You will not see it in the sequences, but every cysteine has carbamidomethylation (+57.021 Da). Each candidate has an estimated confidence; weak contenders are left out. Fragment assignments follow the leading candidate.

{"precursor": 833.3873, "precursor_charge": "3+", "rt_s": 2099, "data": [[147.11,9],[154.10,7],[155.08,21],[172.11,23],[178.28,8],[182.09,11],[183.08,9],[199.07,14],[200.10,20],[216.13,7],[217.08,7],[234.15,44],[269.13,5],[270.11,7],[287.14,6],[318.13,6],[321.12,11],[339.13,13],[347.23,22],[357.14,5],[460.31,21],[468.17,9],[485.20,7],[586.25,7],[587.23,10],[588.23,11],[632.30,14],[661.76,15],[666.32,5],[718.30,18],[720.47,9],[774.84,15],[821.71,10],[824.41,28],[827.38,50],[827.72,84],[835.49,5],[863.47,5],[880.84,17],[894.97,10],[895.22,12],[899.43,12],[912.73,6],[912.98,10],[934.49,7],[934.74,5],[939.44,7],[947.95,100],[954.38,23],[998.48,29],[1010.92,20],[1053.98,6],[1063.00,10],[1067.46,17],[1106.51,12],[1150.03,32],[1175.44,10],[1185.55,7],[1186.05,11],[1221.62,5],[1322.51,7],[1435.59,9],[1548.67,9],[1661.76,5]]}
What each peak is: 147.11 -> y1; 155.08 -> int PG; 172.11 -> a2; 182.09 -> b2-H2O; 183.08 -> b2-NH3; 199.07 -> int SE-H2O; 200.10 -> b2; 216.13 -> y2-H2O; 217.08 -> int SE; 234.15 -> y2; 269.13 -> b3-H2O; 270.11 -> b3-NH3; 287.14 -> b3; 318.13 -> int SET; 347.23 -> y3; 357.14 -> b4-NH3; 460.31 -> y4; 485.20 -> b5-H2O; 586.25 -> b6-H2O; 587.23 -> b6-NH3; 720.47 -> y6; 827.38 -> parent-H2O 3+; 827.72 -> parent-NH3 3+; 835.49 -> y7; 880.84 -> b17-H2O 2+; 899.43 -> y16 2+; 939.44 -> y17-NH3 2+; 947.95 -> y17 2+; 954.38 -> b18-H2O 2+; 998.48 -> y18 2+; 1010.92 -> b19-H2O 2+; 1053.98 -> y19-H2O 2+; 1063.00 -> y19 2+; 1067.46 -> b20-H2O 2+; 1106.51 -> y20 2+; 1150.03 -> y21 2+; 1185.55 -> y22 2+; 1186.05 -> y22 2+ M+1
Top candidate: QASSETPGCTDRGNSDDFILISK
Match confidence: 99%
Competing matches: n/a
PTMs: only the fixed ones
Elemental formula: C102H164N30O41S
Precursor mass error: +0.4 ppm
Share of listed intensity explained: 73%
Cleavages seen: 13 of 22
Source protein: TBC1 domain family member 5 (TBC1D5, Q92609)
Observed mass: 2497.140 Da

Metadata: Organisms in this study: Homo sapiens and Mus musculus. Experimental condition: genotype: JMJD5 catalytically dead mutant. Proteins were subjected to digestion with trypsin. Acquisition details: instrument Orbitrap Fusion Lumos, fragmentation HCD.